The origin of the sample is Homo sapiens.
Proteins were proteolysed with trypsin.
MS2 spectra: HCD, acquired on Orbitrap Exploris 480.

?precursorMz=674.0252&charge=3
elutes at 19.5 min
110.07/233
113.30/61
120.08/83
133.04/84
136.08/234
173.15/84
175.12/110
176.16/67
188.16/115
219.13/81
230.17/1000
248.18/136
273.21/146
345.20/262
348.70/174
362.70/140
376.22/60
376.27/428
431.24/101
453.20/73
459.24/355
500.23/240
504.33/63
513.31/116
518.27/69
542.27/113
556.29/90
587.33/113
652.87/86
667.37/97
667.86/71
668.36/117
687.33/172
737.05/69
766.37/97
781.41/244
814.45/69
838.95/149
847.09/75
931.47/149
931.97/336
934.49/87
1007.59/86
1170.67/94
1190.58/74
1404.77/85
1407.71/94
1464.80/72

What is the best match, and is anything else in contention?
[TMT6plex]-DNPMYYC[Carbamidomethyl]NK[TMT6plex]K[TMT6plex] (0.99)

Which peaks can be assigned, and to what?
230.17 -> intact tag; 376.27 -> y1+; 459.24 -> b2+; 345.20 -> b1+; 781.41 -> y8++; 136.08 -> immonium Y; 687.33 -> b4+; 668.36 -> prec-NH3+++; 431.24 -> a2+; 667.37 -> y6++; 1170.67 -> y5+; 556.29 -> b3+; 1007.59 -> y4+; 133.04 -> immonium C(cam); 1464.80 -> y7+

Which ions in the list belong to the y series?
y1, y4, y5, y6, y7 and y8.

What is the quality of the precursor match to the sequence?
The calculated m/z is 674.0248, so the error is +0.6 ppm.